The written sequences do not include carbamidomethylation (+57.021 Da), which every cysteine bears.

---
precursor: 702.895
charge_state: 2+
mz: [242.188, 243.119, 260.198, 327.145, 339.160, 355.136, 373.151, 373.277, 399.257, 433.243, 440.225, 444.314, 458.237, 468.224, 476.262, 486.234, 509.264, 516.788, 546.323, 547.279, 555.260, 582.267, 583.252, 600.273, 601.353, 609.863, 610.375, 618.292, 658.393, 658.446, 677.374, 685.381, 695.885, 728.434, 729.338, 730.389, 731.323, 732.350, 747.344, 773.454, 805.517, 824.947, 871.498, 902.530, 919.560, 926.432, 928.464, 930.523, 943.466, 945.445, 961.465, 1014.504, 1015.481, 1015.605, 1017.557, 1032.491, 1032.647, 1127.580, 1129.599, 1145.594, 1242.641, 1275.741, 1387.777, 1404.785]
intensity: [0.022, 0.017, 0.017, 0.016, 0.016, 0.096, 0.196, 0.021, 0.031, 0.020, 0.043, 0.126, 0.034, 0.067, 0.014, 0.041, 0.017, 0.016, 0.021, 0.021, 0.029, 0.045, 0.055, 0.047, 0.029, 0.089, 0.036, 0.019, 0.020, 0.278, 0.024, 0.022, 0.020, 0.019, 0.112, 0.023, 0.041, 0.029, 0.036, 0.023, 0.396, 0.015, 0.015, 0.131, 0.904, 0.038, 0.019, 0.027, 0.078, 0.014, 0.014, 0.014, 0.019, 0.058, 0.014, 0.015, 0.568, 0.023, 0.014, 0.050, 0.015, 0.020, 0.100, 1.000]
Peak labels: 242.188 is y2-H2O | 260.198 is y2 | 355.136 is b3-H2O | 373.151 is b3 | 373.277 is y3 | 399.257 is internal-K(+86.04)AL | 433.243 is internal-FK(+86.04)A | 444.314 is y4 | 458.237 is a4 | 468.224 is b4-H2O | 486.234 is b4 | 546.323 is internal-FK(+86.04)AL | 582.267 is b5-H2O | 583.252 is b5-NH3 | 600.273 is b5 | 601.353 is y9-NH3++ | 609.863 is y9++ | 658.446 is y5 | 729.338 is b6-H2O | 747.344 is b6 | 805.517 is y6 | 902.530 is y7-NH3 | 919.560 is y7 | 943.466 is b7-H2O | 961.465 is b7 | 1014.504 is b8-H2O | 1015.481 is b8-NH3 | 1015.605 is y8-NH3 | 1032.647 is y8 | 1127.580 is b9-H2O | 1145.594 is b9 | 1275.741 is y10 | 1404.785 is parent
Candidates, best first:
1. EGWLNFK(+86.04)ALLK - 0.90
Modifications: hydroxyisobutyrylation on K7; Molecular formula: C68H105N15O17; Calculated mass: 1403.7813 Da; Matched intensity: 86%; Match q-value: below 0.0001; Source protein: Acyl-coenzyme A synthetase ACSM2, mitochondrial (Acsm2, Q8K0L3)

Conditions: Sample: Mus musculus. Recorded for this sample: material: kidney. Protein digestion was performed with trypsin. Which instrument? timsTOF Pro. The peak lists were processed by MaxQuant, which moves fragments of known charge to their 1+ m/z.